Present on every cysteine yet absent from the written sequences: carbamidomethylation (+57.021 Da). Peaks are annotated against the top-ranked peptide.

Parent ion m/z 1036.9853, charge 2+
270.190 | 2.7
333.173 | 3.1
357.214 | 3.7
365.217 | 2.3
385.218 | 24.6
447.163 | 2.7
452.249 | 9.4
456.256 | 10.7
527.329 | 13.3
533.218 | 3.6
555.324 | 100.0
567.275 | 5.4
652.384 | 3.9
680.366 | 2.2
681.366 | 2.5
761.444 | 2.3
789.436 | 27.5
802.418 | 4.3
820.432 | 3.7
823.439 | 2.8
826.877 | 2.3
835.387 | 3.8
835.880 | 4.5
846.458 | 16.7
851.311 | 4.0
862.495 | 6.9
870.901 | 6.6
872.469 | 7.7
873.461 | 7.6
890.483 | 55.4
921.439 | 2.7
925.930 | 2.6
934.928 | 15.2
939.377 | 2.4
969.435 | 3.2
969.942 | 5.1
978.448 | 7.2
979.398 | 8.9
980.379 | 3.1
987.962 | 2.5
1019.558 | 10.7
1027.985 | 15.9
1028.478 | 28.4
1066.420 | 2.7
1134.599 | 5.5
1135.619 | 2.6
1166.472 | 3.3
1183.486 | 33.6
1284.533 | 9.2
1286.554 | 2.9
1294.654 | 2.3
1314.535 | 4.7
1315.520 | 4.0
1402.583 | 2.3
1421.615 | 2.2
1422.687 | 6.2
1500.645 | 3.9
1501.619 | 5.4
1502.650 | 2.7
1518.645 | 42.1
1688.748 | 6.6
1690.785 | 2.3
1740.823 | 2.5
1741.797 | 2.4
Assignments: y3 +QSV at 333.173, y8 at 939.377, y10 +PF at 1183.486, y11 +T at 1284.533, y12 +H at 1421.615, y13 +P at 1518.645, y15 +AV at 1688.748, b2 +RL at 270.190, b3 +D at 385.218, b4 +A at 456.256, b5 +V at 555.324, b6 +P at 652.384, b7 +H at 789.436, b8 +T at 890.483, b10 +PF at 1134.599, b11 +C at 1294.654, b12 +Q at 1422.687, b14^2+ +SC at 835.387, b15^2+ +A at 870.901, b16^2+ +Q at 934.928, b17^2+ +S at 978.448, y10-NH3 at 1166.472, y13-H2O at 1500.645, y13-NH3 at 1501.619, y15-H2O^2+ at 835.880, b8-H2O at 872.469, b8-NH3 at 873.461, b14-NH3^2+ at 826.877, b16-H2O^2+ at 925.930, b17-H2O^2+ at 969.435, b17-NH3^2+ at 969.942, a5 at 527.329, a7 at 761.444, parent-H2O^2+ at 1027.985, parent-NH3^2+ at 1028.478, internal QSCA at 447.163, internal PFCQ at 533.218
Matches:
1) RLDAVPHTPFCQSCAQSV 0.99
PTMs: only the fixed ones; Theoretical neutral mass: 2071.9568 Da; Intensity explained: 80%; Source protein: TraR/DksA family transcriptional regulator (E0H31_08175, A0A8G2J0E0); Residues: 99-116; Order not fixed by the main ion series: R1-L2, P9-F10, S13-C14

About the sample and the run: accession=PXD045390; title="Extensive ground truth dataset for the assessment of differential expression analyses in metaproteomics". Peptides were produced with trypsin as the protease. The instrument was Orbitrap Exploris 480, and the fragmentation method was HCD.